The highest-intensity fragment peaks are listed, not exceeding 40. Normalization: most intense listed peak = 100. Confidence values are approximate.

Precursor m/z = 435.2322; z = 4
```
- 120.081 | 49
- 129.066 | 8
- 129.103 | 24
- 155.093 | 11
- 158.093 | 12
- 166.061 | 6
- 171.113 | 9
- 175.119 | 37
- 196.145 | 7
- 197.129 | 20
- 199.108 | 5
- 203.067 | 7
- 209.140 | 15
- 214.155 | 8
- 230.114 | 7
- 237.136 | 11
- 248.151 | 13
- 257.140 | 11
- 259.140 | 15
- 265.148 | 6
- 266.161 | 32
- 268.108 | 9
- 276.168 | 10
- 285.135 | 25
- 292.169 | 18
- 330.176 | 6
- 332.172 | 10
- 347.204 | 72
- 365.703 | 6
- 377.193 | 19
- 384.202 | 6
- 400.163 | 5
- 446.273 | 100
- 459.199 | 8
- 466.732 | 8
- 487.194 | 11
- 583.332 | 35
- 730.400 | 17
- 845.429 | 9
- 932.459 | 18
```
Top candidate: HKPTTQISDFHVATR
Match probability: 98%
Mods: none
Monoisotopic mass: 1736.8958 Da
Mass error: +2.2 ppm
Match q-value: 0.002
Specificity: one end was not made by the enzyme
Order taken from the database: H1-K2, P3-I7
Peak assignments: 120.081 is immonium F | 158.093 is y1-NH3 | 171.113 is internal-VA | 175.119 is y1 | 199.108 is internal-PT | 203.067 is internal-SD | 209.140 is internal-HV-CO | 230.114 is internal-TQ | 237.136 is internal-HV | 248.151 is b2-H2O | 257.140 is internal-FH-CO | 259.140 is y2-NH3 | 266.161 is b2 | 276.168 is y2 | 285.135 is internal-FH | 292.169 is y5^2 | 330.176 is y3-NH3 | 347.204 is y3 | 365.703 is y6^2 | 384.202 is internal-FHV | 400.163 is internal-DFH | 446.273 is y4 | 466.732 is y8^2 | 487.194 is internal-SDFH | 583.332 is y5 | 730.400 is y6 | 845.429 is y7 | 932.459 is y8

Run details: The proteins were cleaved with trypsin. MS/MS fragmentation: HCD.